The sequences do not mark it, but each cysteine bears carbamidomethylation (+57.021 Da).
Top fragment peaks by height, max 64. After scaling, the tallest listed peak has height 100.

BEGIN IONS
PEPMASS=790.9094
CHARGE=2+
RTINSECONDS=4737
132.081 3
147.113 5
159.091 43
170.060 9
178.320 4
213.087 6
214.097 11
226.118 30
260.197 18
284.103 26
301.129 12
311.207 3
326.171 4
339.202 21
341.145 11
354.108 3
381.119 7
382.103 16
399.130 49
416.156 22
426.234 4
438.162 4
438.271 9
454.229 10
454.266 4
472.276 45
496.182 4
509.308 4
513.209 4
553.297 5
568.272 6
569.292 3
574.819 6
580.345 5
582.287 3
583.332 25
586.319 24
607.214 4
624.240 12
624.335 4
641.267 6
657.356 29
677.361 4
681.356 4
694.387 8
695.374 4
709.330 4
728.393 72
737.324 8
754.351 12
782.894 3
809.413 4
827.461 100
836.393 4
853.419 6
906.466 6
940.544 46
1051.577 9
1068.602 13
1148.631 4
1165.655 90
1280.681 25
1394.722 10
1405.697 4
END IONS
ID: WNDPQIVAANPDLK (99%)
Formula: C71H109N19O22; Calculated monoisotopic mass: 1579.7995 Da; Precursor error: +3.0 ppm; Bonds covered: 12 of 13; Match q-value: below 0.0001; Observed mass: 1579.804 Da; Residues whose order the peaks leave open: P11-D12
Peak assignments: 147.11 = y1, 260.20 = y2, 472.28 = y4, 586.32 = y5, 657.36 = y6, 728.39 = y7, 827.46 = y8, 940.54 = y9, 1068.60 = y10, 1165.66 = y11, 583.33 = y11++, 1280.68 = y12, 1394.72 = y13, 301.13 = b2, 416.16 = b3, 513.21 = b4, 641.27 = b5, 754.35 = b6, 853.42 = b7, 454.27 = y4-H2O, 569.29 = y5-NH3, 1051.58 = y10-NH3, 1148.63 = y11-NH3, 574.82 = y11-NH3++, 284.10 = b2-NH3, 399.13 = b3-NH3, 496.18 = b4-NH3, 624.24 = b5-NH3, 737.32 = b6-NH3, 836.39 = b7-NH3, 213.09 = int(DP), 226.12 = int(PQ), 326.17 = int(PDL), 339.20 = int(PQI), 341.15 = int(DPQ), 438.27 = int(PQIV), 454.23 = int(DPQI), 509.31 = int(PQIVA), 580.35 = int(PQIVAA), 159.09 = imm W

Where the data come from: The protein sample was treated with trypsin for digestion. Fragmentation technique: HCD.